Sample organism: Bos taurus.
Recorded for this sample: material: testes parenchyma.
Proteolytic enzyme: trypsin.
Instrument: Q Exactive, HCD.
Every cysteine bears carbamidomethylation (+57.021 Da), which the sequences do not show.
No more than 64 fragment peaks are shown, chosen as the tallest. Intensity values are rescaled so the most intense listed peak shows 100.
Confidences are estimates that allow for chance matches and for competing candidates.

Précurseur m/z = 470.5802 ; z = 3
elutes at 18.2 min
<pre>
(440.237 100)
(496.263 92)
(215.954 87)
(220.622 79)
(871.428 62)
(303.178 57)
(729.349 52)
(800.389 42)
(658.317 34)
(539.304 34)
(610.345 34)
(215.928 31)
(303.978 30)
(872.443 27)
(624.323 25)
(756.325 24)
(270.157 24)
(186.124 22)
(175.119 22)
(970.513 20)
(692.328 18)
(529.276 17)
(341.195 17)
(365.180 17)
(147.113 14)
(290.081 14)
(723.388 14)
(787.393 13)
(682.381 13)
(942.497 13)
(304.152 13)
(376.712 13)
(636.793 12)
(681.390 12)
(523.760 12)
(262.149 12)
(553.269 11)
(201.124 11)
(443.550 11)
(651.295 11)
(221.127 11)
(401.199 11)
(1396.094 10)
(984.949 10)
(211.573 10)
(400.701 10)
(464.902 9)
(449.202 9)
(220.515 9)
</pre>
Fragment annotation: 175.119 [y1 +R], 303.178 [y3 +GA], 440.237 [y4 +H], 220.622 [y4²⁺], 539.304 [y5 +V], 270.157 [y5²⁺], 610.345 [y6 +A], 681.390 [y7 +A], 341.195 [y7²⁺], 376.712 [y8²⁺ +A], 529.276 [b5], 658.317 [b6 +E], 729.349 [b7 +A], 365.180 [b7²⁺], 800.389 [b8 +A], 400.701 [b8²⁺], 871.428 [b9 +A], 464.902 [prec-NH3³⁺]
Candidate: TRAEAEAAAVHGAR
Assignment confidence: almost certain, 99%
Mods: none; Mass error: +1.2 ppm; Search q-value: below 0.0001; Measured neutral mass: 1408.719 Da; Order not shown by the fragments: T1-A5, G12-A13